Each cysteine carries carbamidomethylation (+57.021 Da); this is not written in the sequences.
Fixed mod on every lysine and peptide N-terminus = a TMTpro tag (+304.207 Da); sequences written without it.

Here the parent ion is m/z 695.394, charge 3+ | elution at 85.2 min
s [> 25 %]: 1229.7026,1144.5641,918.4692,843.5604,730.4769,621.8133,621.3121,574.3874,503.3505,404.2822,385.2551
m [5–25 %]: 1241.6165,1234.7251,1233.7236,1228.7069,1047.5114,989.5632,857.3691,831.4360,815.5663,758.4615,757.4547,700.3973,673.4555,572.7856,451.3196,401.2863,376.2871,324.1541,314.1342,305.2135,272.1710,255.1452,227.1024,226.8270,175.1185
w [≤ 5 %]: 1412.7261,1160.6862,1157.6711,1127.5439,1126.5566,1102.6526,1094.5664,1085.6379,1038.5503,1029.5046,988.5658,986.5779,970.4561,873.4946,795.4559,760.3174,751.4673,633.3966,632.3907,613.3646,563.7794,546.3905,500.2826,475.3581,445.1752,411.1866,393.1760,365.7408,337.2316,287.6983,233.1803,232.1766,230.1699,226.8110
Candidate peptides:
1. VVAVGLPPESMSLDIPR	99%
Mods: only the fixed ones; Molecular formula: C87[13C]7H159N21[15N]2O27S; Backbone bonds with an ion: 16 of 16; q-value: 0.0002
Fragment ions: 175.12 -> y1 | 227.10 -> int PE | 255.15 -> y2-17 | 272.17 -> y2 | 305.21 -> intact tag | 314.13 -> int PES | 324.15 -> int PPE | 376.29 -> a1 | 385.26 -> y3 | 404.28 -> b1 | 411.19 -> int PPES | 445.18 -> int PESM | 475.36 -> a2 | 500.28 -> y4 | 503.35 -> b2 | 546.39 -> a3 | 563.78 -> y10-18(2+) | 572.79 -> y10(2+) | 574.39 -> b3 | 613.36 -> y5 | 621.31 -> y11(2+) | 621.81 -> y11(2+) iso1 | 673.46 -> b4 | 700.40 -> y6 | 730.48 -> b5 | 815.57 -> a6 | 831.44 -> y7 | 843.56 -> b6 | 918.47 -> y8 | 1029.50 -> y9-18 | 1047.51 -> y9 | 1126.56 -> y10-18 | 1127.54 -> y10-17 | 1144.56 -> y10 | 1241.62 -> y11
Likely interfering peptide: VLDQLDLLR/2 at m/z 694.93, with 401.29 -> y3 | 632.39 -> b3 | 757.45 -> y6 | 988.57 -> b6

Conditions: Peptides were generated by digestion with trypsin. Mass spectrometer used: Orbitrap Fusion Lumos.